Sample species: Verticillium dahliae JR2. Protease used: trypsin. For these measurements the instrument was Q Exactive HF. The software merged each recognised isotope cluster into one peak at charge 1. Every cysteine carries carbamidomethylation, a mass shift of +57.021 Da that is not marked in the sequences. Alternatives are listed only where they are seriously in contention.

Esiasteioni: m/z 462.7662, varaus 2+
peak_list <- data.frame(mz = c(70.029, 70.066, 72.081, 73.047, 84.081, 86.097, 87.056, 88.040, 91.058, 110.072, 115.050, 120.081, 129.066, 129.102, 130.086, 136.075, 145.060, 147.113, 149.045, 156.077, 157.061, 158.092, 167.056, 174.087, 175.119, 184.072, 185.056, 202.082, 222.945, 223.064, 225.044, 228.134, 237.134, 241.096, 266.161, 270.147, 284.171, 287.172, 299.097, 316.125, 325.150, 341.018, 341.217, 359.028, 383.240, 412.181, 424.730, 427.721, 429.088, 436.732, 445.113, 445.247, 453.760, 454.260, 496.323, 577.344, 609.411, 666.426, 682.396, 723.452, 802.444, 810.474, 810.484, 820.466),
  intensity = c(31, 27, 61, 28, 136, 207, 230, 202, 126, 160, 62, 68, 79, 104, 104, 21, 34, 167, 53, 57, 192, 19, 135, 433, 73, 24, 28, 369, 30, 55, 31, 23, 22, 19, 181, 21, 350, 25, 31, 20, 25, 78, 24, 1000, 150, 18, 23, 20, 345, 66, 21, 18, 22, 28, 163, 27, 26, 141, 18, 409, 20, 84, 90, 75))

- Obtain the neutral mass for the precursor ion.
  In daltons, 923.518, from (m/z − 1.00728) × 2.

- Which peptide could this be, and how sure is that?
  1) NSGGLLVHK (confidence 99%)

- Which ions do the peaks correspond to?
  147.113 [y1], 284.171 [y2], 383.240 [y3], 496.323 [y4], 609.411 [y5], 666.426 [y6], 723.452 [y7], 810.484 [y8], 202.082 [b2], 316.125 [b4], 129.102 [y1-H2O], 130.086 [y1-NH3], 266.161 [y2-H2O], 184.072 [b2-H2O], 185.056 [b2-NH3], 241.096 [b3-H2O], 299.097 [b4-NH3], 412.181 [b5-NH3], 87.056 [a1], 174.087 [a2], 453.760 [precursor-H2O++], 115.050 [int. GG], 145.060 [int. SG], 228.134 [int. GGL], 237.134 [int. VH], 341.217 [int. GGLL], 72.081 [immonium V], 84.081 [immonium K-NH3], 86.097 [immonium L/I], 110.072 [immonium H]

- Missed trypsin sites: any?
  Zero.

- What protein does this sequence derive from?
  Uncharacterized protein (BJF96_g3278, A0AA44WLC8), residues 184 to 192; the same sequence is also encoded elsewhere (other genes: 1).

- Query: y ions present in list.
  y1, y2, y3, y4, y5, y6, y7 and y8.

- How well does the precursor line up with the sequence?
  From the calculated m/z, 462.7667, an error of -1.1 ppm follows.